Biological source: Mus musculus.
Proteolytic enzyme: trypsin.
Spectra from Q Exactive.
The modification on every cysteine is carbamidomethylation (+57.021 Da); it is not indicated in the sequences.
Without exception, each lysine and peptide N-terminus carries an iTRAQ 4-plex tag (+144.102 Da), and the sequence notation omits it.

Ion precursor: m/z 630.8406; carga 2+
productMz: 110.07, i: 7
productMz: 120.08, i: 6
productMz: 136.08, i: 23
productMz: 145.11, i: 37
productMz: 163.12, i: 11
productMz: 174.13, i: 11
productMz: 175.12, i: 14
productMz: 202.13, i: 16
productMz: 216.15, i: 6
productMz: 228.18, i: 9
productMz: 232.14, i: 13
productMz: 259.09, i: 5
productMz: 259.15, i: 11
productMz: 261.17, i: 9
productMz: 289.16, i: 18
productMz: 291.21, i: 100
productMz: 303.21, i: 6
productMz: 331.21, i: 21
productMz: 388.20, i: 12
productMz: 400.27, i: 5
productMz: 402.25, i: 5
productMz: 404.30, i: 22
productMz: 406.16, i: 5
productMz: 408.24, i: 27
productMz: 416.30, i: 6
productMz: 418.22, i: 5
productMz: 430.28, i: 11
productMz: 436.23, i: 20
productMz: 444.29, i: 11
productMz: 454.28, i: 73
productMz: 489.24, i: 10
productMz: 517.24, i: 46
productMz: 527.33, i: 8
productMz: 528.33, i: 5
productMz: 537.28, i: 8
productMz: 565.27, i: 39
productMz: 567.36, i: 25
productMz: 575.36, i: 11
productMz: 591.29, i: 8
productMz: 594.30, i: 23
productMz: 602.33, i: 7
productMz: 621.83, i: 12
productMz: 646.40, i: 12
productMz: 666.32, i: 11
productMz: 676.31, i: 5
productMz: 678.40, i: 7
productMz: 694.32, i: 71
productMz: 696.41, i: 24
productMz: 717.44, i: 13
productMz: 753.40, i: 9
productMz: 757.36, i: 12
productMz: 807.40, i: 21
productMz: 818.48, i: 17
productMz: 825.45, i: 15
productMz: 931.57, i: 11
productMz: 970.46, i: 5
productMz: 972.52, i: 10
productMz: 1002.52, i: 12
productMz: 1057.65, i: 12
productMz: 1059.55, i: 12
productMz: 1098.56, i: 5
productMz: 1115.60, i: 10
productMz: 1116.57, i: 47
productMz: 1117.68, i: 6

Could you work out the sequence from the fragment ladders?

Precursor m/z 630.8406 at 2+ works out to 1259.667 Da neutral mass.

y ladder, starting at 19.018 for water plus a proton, read from the C-terminus:
y1 291.21: +272.19 = K(+144.10)
y2 454.28: +163.07 = Y
y3 567.36: +113.08 = L/I
y4 696.41: +129.05 = E
y5 825.45: +129.04 = E
y6 972.52: +147.07 = F
y7 1059.55: +87.03 = S
Last y -> MH+ (whole peptide): 201.12 = G with the terminal +144.10

b series read N-terminus first; origin at a proton (1.007):
b1 202.13: +201.12 = G with the terminal +144.10
b2 289.16: +87.03 = S
b3 436.23: +147.07 = F
b4 565.27: +129.04 = E
b5 694.32: +129.05 = E
b6 807.40: +113.08 = L/I
b7 970.46: +163.06 = Y
Whole peptide (MH+, less water) minus the last b ion: 272.20 = K(+144.10)

The match is GSFEEIYK (calculated mass 1259.664 Da). These steps cannot tell L from I.

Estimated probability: 0.99
Peak annotations: F immonium 120.08, Y immonium 136.08, cleaved tag 145.11, a1 174.13, b1 202.13, int EE 259.09, a2 261.17, b2 289.16, y1 291.21, int FEE 406.16, a3 408.24, b3-18 418.22, b3 436.23, y2 454.28, a4 537.28, b4 565.27, y3 567.36, prec-18(2+) 621.83, a5 666.32, b5-18 676.31, y4-18 678.40, b5 694.32, y4 696.41, b6 807.40, y5 825.45, b7 970.46, y6 972.52, y7 1059.55